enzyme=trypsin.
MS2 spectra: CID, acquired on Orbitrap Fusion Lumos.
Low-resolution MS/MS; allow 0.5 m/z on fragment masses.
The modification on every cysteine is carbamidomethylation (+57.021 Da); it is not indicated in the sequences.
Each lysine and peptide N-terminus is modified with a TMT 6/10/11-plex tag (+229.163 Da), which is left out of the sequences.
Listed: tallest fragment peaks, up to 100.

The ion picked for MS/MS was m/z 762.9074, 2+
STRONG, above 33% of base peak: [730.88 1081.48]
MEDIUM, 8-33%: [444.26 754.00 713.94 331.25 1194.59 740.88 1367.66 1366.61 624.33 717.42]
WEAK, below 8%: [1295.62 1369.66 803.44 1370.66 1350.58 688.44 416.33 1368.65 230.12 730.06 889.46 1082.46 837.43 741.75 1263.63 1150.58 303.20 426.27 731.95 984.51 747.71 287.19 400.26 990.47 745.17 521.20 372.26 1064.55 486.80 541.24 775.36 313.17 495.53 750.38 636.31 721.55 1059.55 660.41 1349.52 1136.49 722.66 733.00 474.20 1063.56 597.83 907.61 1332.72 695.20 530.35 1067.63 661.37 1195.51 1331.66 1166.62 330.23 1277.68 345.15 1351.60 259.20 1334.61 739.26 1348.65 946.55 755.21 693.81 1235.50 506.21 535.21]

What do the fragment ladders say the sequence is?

The neutral mass of the precursor (m/z 762.9074, 2+) is 1523.800 Da.

The y ladder begins at 19.018 (water plus a proton) and is read from the C-terminus:
y(n) 535.21: +516.19 = residues not identified by this step
y(n) 636.31: +101.10 = T
y(n) 750.38: +114.07 = N
y(n) 837.43: +87.05 = S
y(n) 984.51: +147.08 = F
y(n) 1081.48: +96.97 = P
y(n) 1194.59: +113.11 = L/I
From the last y ion to the whole peptide (MH+): 330.22 = T with the terminal +229.16

b series, N-terminal end first, starting from the mass of a proton (1.007):
b1 331.25: +330.24 = T with the terminal +229.16
b2 444.26: +113.01 = L/I
b4 688.44: +244.18 = a mass that would fit D + E, or F + P, or L/I + M, or M(+15.99) + P
b5 775.36: +86.92 = S
b6 889.46: +114.10 = N
b7 990.47: +101.01 = T
b8 1150.58: +160.11 = C(+57.02)
b9 1263.63: +113.05 = L/I
b10 1350.58: +86.95 = S
From the final b ion to the whole peptide (MH+ minus water): 156.22 = R

Match: TLPFSNTCISR, calculated mass 1523.797 Da. The masses do not tell L from I, so that choice is not read from the ladders.

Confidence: almost certain
Peak labels: {"303.20": "a_1", "331.25": "b_1", "416.33": "a_2", "426.27": "b_2-H2O", "444.26": "b_2", "535.21": "y_4", "636.31": "y_5", "688.44": "b_4", "750.38": "y_6", "754.00": "parent-H2O++", "775.36": "b_5", "837.43": "y_7", "889.46": "b_6", "984.51": "y_8", "990.47": "b_7", "1064.55": "y_9-NH3", "1081.48": "y_9", "1082.46": "y_9 isotope", "1150.58": "b_8", "1194.59": "y_10", "1195.51": "y_10 isotope", "1263.63": "b_9", "1350.58": "b_10", "1351.60": "b_10 isotope"}